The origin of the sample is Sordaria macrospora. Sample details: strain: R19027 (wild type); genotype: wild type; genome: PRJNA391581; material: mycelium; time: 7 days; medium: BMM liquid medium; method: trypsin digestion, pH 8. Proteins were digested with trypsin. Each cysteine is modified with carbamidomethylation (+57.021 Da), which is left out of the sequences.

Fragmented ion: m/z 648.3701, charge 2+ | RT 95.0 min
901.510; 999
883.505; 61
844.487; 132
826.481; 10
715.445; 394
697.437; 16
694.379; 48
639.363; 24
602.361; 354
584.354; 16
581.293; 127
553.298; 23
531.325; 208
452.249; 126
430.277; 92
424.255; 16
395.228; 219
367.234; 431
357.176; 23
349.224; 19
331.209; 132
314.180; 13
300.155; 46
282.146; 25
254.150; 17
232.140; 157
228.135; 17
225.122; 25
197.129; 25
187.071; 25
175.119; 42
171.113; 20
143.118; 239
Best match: (pyro)-EIGIGELATVVGR
Probability correct: 75%
Lower-ranked matches: something else (confidence 25%)
Fragment ions:
  143.118 int. IG-CO
  171.113 int. IG
  175.119 y1
  187.071 int. GE
  197.129 a2
  225.122 b2
  228.135 int. GIG
  232.140 y2
  254.150 a3
  282.146 b3
  300.155 int. IGE
  314.180 y3-NH3
  331.209 y3
  349.224 y7-H2O^2
  357.176 int. GIGE
  367.234 a4
  395.228 b4
  424.255 a5
  430.277 y4
  452.249 b5
  531.325 y5
  553.298 a6
  581.293 b6
  584.354 y6-H2O
  602.361 y6
  639.363 precursor-H2O^2
  694.379 b7
  697.437 y7-H2O
  715.445 y7
  826.481 y8-H2O
  844.487 y8
  883.505 y9-H2O
  901.510 y9